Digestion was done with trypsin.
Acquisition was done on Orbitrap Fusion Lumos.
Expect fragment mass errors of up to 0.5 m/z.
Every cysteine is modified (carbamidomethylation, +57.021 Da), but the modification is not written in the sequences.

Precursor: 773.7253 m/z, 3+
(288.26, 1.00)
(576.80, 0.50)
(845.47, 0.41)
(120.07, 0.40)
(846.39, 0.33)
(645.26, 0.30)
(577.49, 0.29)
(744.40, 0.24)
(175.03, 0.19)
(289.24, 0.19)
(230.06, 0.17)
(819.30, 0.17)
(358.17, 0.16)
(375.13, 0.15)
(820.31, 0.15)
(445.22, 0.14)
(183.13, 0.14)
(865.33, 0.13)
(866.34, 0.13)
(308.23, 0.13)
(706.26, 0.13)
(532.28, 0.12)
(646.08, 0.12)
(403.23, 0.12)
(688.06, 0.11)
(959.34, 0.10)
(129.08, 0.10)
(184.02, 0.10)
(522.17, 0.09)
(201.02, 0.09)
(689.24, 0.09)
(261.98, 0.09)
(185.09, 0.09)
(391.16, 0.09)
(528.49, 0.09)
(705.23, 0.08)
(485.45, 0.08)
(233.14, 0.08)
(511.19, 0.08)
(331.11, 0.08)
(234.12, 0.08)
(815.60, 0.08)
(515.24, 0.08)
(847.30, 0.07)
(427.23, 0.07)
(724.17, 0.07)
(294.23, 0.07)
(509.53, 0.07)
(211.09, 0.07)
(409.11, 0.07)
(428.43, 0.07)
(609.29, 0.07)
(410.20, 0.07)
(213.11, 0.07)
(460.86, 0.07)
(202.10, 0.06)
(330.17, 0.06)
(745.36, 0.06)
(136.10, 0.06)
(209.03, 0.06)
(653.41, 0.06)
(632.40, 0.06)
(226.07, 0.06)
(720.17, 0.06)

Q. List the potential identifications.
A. NKDSPYNFSNPPITVLEDIR
ID confidence: 0.99
Runners-up: none in contention

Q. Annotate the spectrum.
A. 175.03 y1; 288.26 y2; 403.23 y3; 532.28 y4; 645.26 y5; 744.40 y6; 845.47 y7; 528.49 y9²⁺; 576.80 y10²⁺; 358.17 b3; 445.22 b4; 705.23 b6; 819.30 b7; 515.24 y4-NH3; 226.07 b2-NH3; 427.23 b4-H2O; 330.17 a3; 120.07 imm(F); 136.10 imm(Y); 646.08 y5 iso1; 745.36 y6 iso1

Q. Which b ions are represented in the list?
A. b3, b4, b6 and b7.

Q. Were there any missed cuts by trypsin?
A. The count is 1, after K2.

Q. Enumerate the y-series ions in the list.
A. y1, y2, y3, y4, y5, y6, y7, y9 and y10.

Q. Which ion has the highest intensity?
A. Assignment for m/z 288.26: y2, i.e. the last 2 residues (IR), charge 1+.